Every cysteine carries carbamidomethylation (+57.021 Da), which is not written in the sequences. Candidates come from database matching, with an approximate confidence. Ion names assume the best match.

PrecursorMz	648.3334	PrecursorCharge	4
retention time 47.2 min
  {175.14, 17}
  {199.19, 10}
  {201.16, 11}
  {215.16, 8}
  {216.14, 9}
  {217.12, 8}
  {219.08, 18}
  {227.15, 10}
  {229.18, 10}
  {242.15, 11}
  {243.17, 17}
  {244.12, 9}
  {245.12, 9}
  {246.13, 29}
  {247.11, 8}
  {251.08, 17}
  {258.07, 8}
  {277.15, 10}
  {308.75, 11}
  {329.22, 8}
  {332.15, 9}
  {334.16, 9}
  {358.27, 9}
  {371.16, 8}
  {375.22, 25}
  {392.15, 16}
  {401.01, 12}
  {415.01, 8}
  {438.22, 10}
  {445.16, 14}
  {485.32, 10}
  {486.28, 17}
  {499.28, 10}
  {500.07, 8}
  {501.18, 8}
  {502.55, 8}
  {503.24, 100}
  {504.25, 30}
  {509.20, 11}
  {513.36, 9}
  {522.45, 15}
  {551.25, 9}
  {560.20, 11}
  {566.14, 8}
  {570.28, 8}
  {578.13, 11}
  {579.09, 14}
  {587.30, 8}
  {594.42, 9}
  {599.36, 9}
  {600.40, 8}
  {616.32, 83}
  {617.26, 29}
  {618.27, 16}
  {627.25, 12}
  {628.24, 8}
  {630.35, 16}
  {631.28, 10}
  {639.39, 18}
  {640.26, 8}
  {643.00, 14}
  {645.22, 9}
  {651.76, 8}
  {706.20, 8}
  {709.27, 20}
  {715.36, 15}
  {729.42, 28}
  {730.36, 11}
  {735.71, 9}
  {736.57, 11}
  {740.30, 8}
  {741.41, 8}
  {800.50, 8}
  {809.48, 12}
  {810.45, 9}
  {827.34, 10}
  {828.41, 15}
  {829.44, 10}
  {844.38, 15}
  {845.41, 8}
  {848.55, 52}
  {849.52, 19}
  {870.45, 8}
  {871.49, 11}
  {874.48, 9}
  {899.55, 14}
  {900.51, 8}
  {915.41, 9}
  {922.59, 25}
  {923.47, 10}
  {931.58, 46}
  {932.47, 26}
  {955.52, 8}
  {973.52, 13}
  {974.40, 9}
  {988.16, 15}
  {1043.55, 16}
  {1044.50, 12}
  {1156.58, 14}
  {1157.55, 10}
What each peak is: 175.14 [y1 +R], 246.13 [y2 +A], 375.22 [y3 +E], 503.24 [y4 +Q], 616.32 [y5 +I], 729.42 [y6 +I], 844.38 [y7 +D], 973.52 [y8 +E], 499.28 [b4], 600.40 [b5 +T], 715.36 [b6 +D], 828.41 [b7 +I], 915.41 [b8 +S], 1043.55 [b9 +Q], 522.45 [b9²⁺], 1156.58 [b10 +I], 643.00 [b11²⁺ +Q], 809.48 [b14²⁺ +GEM(+15.99)], 931.58 [b16²⁺ +ED], 988.16 [b17²⁺ +I], 955.52 [y8-H2O], 229.18 [a2], 504.25 [y4 iso1], 617.26 [y5 iso1], 730.36 [y6 iso1], 845.41 [y7 iso1], 974.40 [y8 iso1], 1157.55 [b10 iso1]
Call: KKLETDISQIQGEM(+15.99)EDIIQEAR
Reliability: almost certain, 99%
Calculated monoisotopic mass: 2589.2956 Da
Matched intensity: 42%
Bond coverage: 16 of 21
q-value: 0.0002
Protein match: Myosin-1 (MYH1, P12882)
Protein positions: 1732-1753
Protein's organism: Homo sapiens
Order not shown by the fragments: K1-E4, G12-M14

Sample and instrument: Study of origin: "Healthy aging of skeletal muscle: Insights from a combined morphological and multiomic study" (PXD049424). Origin (species): Homo sapiens. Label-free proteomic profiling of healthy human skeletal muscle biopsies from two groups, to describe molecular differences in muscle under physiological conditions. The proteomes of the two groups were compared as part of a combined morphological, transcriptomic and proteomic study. Sample details: material: skeletal muscle biopsy; clinical group: healthy (no neuromuscular disorder); extract: whole tissue protein lysate, tryptic digest. Digestion enzyme: trypsin. Measured on Orbitrap Fusion Lumos (HCD). The fragment scans are low resolution (about ±0.5 m/z).